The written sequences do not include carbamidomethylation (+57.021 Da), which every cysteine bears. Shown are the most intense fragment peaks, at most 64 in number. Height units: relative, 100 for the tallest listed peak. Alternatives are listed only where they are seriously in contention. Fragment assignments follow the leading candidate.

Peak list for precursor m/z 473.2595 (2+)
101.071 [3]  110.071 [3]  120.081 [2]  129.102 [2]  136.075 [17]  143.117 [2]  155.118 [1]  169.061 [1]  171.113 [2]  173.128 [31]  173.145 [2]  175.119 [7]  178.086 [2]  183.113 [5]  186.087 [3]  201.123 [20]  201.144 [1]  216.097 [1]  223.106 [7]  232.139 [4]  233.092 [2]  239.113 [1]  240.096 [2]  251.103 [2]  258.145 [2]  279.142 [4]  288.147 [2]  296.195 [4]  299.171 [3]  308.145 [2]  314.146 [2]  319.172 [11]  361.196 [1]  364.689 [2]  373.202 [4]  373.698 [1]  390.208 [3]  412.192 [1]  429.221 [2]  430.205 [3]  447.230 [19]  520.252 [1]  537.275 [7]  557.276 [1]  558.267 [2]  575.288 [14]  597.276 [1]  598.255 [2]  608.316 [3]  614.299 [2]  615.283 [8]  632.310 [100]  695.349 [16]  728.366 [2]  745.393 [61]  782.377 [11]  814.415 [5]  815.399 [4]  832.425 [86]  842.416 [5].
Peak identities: 175.12 -> y1+ | 232.14 -> y2+ | 319.17 -> y3+ | 447.23 -> y4+ | 575.29 -> y5+ | 288.15 -> y5++ | 632.31 -> y6+ | 745.39 -> y7+ | 373.20 -> y7++ | 832.43 -> y8+ | 201.12 -> b2+ | 429.22 -> y4-H2O+ | 430.21 -> y4-NH3+ | 557.28 -> y5-H2O+ | 558.27 -> y5-NH3+ | 279.14 -> y5-H2O++ | 614.30 -> y6-H2O+ | 615.28 -> y6-NH3+ | 308.15 -> y6-NH3++ | 728.37 -> y7-NH3+ | 364.69 -> y7-NH3++ | 814.42 -> y8-H2O+ | 815.40 -> y8-NH3+ | 183.11 -> b2-H2O+ | 296.20 -> b3-H2O+ | 173.13 -> a2+ | 143.12 -> internal LG-CO | 171.11 -> internal LG | 186.09 -> internal GQ | 216.10 -> internal QS | 258.15 -> internal SLG | 299.17 -> internal LGQ | 314.15 -> internal GQQ | 101.07 -> imm Q
Top hit: ISLGQQSGR
Chance of being right: 99%
Runners-up: n/a
Elemental formula: C38H68N14O14
Explained intensity: 82%
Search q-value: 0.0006
Precursor neutral mass: 944.504 Da
Order taken from the database: none

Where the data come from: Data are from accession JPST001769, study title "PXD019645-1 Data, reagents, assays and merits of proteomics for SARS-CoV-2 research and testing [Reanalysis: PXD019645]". The protease used was trypsin. The mass spectrometer was Orbitrap Fusion Lumos.